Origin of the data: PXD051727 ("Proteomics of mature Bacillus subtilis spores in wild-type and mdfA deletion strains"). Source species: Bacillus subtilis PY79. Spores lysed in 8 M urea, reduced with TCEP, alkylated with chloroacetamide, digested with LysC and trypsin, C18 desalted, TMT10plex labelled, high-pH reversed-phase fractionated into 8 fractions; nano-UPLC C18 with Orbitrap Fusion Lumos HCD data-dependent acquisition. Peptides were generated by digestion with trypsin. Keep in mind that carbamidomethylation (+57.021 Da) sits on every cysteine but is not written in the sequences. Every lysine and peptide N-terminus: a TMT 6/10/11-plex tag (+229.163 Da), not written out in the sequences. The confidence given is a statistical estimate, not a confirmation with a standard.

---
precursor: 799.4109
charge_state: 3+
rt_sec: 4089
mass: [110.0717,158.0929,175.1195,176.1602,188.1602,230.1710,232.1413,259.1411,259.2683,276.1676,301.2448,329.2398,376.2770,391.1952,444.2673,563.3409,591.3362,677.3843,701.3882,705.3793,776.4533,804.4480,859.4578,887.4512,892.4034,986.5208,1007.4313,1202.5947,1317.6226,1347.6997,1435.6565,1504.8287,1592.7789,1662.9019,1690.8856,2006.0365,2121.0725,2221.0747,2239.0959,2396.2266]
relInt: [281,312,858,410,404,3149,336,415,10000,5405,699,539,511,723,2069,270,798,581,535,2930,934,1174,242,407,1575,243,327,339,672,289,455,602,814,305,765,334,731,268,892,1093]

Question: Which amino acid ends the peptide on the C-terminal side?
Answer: R (arginine).

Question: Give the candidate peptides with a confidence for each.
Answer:
* VDFNVPMKDGEVTDDTR (99%)

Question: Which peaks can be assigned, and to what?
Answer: {"158.0929": "y1-NH3", "175.1195": "y1", "230.1710": "cleaved tag", "259.1411": "y2-NH3", "276.1676": "y2", "301.2448": "a1", "329.2398": "b1", "391.1952": "y3", "444.2673": "b2", "563.3409": "a3", "591.3362": "b3", "677.3843": "a4", "701.3882": "int(PMKD)", "705.3793": "b4", "776.4533": "a5", "804.4480": "b5", "887.4512": "int(PMKDGE)", "892.4034": "y8", "1007.4313": "y9", "1504.8287": "b9", "1592.7789": "y12", "1662.9019": "a11", "1690.8856": "b11", "2006.0365": "b14", "2121.0725": "b15", "2396.2266": "parent"}

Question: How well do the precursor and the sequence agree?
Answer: By calculation the m/z is 799.4104, which means an error of +0.6 ppm.

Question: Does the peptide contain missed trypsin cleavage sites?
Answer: Yes, 1; the enzyme did not cut after K8.

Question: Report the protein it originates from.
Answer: Phosphoglycerate kinase (pgk, P40924), residues 20 to 36.

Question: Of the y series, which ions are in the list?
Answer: y1, y2, y3, y8, y9 and y12.